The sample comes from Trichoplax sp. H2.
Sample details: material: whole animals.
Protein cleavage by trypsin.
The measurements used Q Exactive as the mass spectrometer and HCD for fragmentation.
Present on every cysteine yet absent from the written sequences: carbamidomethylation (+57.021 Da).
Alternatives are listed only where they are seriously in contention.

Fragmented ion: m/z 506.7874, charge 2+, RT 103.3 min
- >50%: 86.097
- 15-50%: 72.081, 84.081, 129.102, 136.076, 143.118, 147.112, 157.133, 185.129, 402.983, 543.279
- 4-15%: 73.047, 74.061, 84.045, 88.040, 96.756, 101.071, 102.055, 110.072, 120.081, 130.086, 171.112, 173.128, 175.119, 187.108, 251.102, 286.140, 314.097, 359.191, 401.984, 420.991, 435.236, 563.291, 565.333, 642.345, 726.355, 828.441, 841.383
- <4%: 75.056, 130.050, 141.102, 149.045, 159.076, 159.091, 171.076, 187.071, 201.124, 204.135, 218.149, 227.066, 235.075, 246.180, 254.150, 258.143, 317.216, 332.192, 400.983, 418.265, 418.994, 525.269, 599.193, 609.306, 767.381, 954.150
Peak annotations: 147.112: y1 +K, 359.191: y3 +PD, 543.279: y5 +PS, 642.345: y6 +V, 828.441: y8 +SV, 185.129: b2 +IA, 129.102: y1-H2O, 130.086: y1-NH3, 525.269: y5-H2O, 254.150: b3-H2O, 157.133: a2, 159.076: int. AS, 187.108: int. SV, 258.143: int. ASV, 72.081: immonium V, 84.081: immonium K-NH3, 86.097: immonium L/I, 88.040: immonium D
Candidates, best first:
1) IASVVPSPDK (98%)
Monoisotopic mass: 1011.5601 Da
Share of listed intensity explained: 51%
Bonds covered: 5 of 9
Protein: Peroxisomal bifunctional enzyme (TRIADDRAFT_63801, B3RQJ3)
Observed mass: 1011.560 Da
Order not shown by the fragments: I1-A2, S3-V4, P6-S7, P8-D9
Likely interfering peptide: GIDYQPYR, charge 2, m/z 506.25; its peaks: 171.112: b2, 175.119: y1, 286.140: b3, 435.236: y3, 563.291: y4, 726.355: y5, 841.383: y6